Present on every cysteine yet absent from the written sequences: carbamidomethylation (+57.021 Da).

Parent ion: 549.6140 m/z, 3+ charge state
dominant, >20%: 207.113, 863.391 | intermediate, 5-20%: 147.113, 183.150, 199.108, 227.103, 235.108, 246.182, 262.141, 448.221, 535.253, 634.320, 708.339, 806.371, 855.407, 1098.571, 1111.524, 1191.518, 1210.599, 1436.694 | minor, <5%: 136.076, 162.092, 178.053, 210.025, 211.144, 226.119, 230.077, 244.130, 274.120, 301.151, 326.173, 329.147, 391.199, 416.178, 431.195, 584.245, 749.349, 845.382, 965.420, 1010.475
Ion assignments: 147.11 y1, 246.18 y2, 1010.48 y8, 1111.52 y9, 1210.60 y10, 1436.69 y12, 211.14 b2, 183.15 a2, 136.08 immonium Y
Candidates, best first:
  PLPEVTDEYKNDVK (prob. 85%)
Monoisotopic mass: 1645.8199 Da | Precursor mass error: +0.2 ppm | Backbone bonds with an ion: 6 of 13 | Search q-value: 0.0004 | Measured neutral mass: 1645.820 Da

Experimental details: The sample is from Mus musculus. Experimental condition: strain: EGFP-SSC cell line; material: spermatogonial stem cell lysate; time: 48 h differentiation co-culture; extract: biotin-streptavidin peptide pull-down, on-bead digest. Digestion of the proteins employed trypsin. Recorded on Orbitrap Fusion Lumos. Where isotope peaks gave a fragment's charge, it was converted to its singly charged m/z.